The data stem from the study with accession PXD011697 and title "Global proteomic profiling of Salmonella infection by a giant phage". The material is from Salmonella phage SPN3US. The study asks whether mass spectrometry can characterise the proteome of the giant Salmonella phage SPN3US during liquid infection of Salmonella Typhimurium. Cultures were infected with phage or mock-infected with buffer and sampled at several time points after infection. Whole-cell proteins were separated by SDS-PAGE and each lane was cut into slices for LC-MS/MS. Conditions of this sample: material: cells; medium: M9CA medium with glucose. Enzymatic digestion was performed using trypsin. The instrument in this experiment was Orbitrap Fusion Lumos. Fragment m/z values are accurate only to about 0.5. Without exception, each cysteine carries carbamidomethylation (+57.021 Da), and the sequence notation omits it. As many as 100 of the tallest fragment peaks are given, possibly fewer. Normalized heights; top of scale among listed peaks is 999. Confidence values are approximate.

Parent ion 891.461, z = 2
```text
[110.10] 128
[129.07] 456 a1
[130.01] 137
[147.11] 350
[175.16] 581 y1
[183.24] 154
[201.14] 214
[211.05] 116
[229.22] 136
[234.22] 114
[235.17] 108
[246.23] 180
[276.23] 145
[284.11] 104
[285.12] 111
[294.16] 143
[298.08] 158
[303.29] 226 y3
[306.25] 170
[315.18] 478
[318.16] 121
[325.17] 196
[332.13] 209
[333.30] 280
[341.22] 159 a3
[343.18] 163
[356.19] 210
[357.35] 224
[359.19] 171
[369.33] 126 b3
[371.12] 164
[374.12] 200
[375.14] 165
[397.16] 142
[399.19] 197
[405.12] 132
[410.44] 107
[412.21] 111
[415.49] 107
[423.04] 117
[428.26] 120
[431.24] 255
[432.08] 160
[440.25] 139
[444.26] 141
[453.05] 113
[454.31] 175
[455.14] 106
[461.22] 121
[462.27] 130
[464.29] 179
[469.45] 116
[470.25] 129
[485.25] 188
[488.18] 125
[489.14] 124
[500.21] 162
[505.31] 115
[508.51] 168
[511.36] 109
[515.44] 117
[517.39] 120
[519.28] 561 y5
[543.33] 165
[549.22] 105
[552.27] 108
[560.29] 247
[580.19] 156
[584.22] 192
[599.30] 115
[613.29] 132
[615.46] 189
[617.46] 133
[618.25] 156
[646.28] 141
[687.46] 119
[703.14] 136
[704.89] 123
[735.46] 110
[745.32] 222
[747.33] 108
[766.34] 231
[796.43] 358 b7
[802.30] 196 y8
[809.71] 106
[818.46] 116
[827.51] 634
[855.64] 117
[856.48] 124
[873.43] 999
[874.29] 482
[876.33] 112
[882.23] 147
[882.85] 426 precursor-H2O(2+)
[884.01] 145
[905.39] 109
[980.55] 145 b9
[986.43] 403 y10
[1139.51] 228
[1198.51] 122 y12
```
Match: RIVQSPDAIPADSEAGR
Confidence in the match: fairly high
Modifications: none
Elemental formula: C74H124N24O27
Share of listed intensity explained: 20%
Bonds covered: 7 of 16
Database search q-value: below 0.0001